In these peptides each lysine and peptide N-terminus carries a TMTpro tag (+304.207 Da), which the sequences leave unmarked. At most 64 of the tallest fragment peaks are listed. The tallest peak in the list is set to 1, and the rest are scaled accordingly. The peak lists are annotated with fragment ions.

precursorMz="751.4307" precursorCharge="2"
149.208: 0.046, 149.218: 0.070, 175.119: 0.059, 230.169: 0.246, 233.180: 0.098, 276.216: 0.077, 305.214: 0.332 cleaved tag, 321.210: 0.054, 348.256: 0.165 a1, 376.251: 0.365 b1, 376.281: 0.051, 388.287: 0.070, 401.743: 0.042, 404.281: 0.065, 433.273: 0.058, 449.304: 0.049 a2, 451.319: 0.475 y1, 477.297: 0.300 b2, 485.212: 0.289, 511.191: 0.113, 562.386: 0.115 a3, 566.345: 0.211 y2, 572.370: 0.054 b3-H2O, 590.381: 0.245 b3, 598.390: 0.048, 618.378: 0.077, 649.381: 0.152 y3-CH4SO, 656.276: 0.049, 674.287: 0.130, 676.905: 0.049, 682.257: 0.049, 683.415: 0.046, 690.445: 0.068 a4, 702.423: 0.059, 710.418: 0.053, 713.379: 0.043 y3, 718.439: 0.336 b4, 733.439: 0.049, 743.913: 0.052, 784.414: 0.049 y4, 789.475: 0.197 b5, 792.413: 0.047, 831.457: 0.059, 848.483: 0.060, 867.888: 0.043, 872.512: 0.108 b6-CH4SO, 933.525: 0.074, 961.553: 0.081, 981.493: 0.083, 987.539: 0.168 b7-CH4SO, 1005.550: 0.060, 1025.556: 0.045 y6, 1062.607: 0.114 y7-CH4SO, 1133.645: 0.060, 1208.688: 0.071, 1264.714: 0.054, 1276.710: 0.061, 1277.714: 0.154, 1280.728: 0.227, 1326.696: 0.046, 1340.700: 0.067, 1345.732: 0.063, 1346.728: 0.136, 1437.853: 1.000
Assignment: ATLQAM[Oxidation]DK - 0.99
Elemental formula: C52[13C]14H114N12[15N]4O20S
Monoisotopic mass: 1500.8467 Da
Precursor error: +0.1 ppm
Share of listed intensity explained: 45%
Backbone bonds with an ion: 7 of 7
Protein: Kynurenine--oxoglutarate transaminase 1 (Kyat1, Q8BTY1)
Organism: Mus musculus

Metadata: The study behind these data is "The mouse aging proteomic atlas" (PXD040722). In terms of species, the sample is from Mus musculus. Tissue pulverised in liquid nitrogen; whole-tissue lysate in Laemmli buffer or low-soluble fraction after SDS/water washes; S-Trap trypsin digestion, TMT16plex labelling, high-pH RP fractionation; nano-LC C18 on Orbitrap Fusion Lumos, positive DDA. The sample: strain: C57BL/6J; genotype: wild type; mixed in run: ages 6, 15, 24 and 30 months. For digestion, trypsin was used. Spectrometer: Orbitrap Fusion Lumos.